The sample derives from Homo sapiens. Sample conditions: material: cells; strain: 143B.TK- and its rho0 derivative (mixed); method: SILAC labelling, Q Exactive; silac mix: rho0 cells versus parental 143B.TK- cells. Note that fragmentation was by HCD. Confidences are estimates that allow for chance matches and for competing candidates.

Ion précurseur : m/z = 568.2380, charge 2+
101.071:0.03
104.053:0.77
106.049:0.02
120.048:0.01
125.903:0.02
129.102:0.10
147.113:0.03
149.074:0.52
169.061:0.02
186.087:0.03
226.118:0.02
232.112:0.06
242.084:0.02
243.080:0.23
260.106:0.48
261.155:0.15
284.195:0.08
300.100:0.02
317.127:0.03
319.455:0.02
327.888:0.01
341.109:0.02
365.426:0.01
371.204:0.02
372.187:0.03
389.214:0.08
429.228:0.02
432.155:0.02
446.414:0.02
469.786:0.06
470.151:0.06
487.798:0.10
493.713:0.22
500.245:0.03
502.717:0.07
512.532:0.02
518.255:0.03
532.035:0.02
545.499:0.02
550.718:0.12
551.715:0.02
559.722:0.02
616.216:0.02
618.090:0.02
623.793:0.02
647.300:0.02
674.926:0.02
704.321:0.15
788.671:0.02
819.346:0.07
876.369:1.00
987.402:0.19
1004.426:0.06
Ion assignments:
immonium Q: 101.071
immonium M: 104.053
y1-18: 129.102
y1: 147.113
QG internal: 186.087
a2: 232.112
b2-17: 243.080
b2: 260.106
y2: 261.155
b3-17: 300.100
b3: 317.127
y3-18: 371.204
y3-17: 372.187
y3: 389.214
b4: 432.155
y9-18^2: 493.713
y4-18: 500.245
y9^2: 502.717
y4: 518.255
p-17^2: 559.722
y5: 647.300
y6: 704.321
y7: 819.346
y8: 876.369
y9-17: 987.402
y9: 1004.426
Peptide matches:
1. MQGDGEEQNK - 99%
Modified residues: none
Theoretical neutral mass: 1134.4612 Da
Mass error: +0.3 ppm
Cleavages seen: 9 of 9
Protein: 14-3-3 protein epsilon (YWHAE, P62258)
Measured neutral mass: 1134.461 Da
Order taken from the database: none